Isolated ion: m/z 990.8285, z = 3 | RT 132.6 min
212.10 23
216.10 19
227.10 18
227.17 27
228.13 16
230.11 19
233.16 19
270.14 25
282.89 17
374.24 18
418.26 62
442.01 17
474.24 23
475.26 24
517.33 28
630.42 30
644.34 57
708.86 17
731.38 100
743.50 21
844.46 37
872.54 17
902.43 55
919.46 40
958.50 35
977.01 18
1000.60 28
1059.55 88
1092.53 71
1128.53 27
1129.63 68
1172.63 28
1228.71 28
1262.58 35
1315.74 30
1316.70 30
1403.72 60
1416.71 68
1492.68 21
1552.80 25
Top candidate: QTAPIHAEAPEFTDM[+15.9949]SVEQEILVTGIK
Probability correct: 90%
Competing matches: none in contention
PTMs: oxidation on M15; Elemental formula: C130H208N32O45S; Calculated mass: 2969.4692 Da; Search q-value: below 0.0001; Precursor neutral mass: 2969.464 Da
Interpreted peaks: 212.10 b2-H2O, 230.11 b2, 270.14 internal TAP, 418.26 y4, 517.33 y5, 630.42 y6, 743.50 y7, 872.54 y8, 902.43 b9-NH3, 919.46 b9, 1000.60 y9, 1128.53 b11-NH3, 1129.63 y10, 1228.71 y11, 1315.74 y12

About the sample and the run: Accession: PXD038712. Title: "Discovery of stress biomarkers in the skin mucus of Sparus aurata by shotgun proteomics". The material is from Sparus aurata. Conditions of this sample: material: skin mucus; treatment: hypoxia. Digestion was done with trypsin. The spectra were recorded on Q Exactive.